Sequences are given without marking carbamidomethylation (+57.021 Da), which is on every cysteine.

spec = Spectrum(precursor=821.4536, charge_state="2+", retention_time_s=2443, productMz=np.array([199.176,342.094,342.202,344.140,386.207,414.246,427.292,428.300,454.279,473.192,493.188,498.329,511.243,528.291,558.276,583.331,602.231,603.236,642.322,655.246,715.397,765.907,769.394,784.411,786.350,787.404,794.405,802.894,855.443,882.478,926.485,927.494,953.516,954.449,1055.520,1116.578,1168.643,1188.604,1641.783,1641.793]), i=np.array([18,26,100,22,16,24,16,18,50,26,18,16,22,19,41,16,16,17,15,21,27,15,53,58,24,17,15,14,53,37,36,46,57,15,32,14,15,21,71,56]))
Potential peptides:
- LLDIAYALGESHALR (confidence 0.90)
Theoretical neutral mass: 1640.8886 Da
Mass error: +2.5 ppm
Explained intensity: 23%
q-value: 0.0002
Order not fixed by the main ion series: L1-D3, I4-A5, G9-E10, S11-R15
Fragment annotation: 583.331: y5+; 769.394: y7+; 882.478: y8+; 953.516: y9+; 1116.578: y10+; 342.202: b3+

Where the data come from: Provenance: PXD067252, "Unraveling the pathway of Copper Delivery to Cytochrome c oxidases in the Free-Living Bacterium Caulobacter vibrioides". The origin of the sample is Caulobacter vibrioides NA1000. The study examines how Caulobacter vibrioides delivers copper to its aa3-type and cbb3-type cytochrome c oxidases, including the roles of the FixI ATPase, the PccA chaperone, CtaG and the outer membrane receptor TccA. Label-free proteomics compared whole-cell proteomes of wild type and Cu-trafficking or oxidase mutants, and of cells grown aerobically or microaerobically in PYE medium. Recorded for this sample: strain: NA1000; material: whole cells. The digest was prepared with trypsin. Instrument | timsTOF Pro.